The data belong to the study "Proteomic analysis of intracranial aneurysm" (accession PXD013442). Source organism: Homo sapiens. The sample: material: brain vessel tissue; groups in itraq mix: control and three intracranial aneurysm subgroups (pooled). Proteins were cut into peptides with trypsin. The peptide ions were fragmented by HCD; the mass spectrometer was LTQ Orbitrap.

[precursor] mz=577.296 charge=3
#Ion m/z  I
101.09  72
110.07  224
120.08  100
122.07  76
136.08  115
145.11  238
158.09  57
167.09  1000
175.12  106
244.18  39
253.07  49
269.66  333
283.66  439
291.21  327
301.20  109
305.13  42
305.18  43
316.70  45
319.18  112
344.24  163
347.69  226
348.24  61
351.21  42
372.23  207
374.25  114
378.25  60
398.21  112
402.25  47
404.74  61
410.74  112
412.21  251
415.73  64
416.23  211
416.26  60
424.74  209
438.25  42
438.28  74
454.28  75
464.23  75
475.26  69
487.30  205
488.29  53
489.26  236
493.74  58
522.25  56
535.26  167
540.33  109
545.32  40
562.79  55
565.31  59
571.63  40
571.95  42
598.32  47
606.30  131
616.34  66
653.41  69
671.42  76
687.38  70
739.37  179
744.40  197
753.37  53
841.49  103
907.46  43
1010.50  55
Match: [+144.1021]-TK[+144.1021]NSEEFAAAMSR, near certain
Calculated monoisotopic mass: 1728.8709 Da; Bond coverage: 7 of 12; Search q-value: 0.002; Protein: Apolipoprotein B-100 (APOB, P04114); Protein positions: 116-128; Protein's organism: Homo sapiens; Measured neutral mass: 1728.866 Da
Assignments: 175.12 (y1+), 464.23 (y4+), 535.26 (y5+), 606.30 (y6+), 753.37 (y7+), 316.70 (b3++), 424.74 (b5++), 489.26 (b6++), 562.79 (b7++), 158.09 (y1-NH3+), 351.21 (b4-H2O++), 415.73 (b5-H2O++), 416.23 (b5-NH3++), 120.08 (imm. F), 145.11 (intact tag)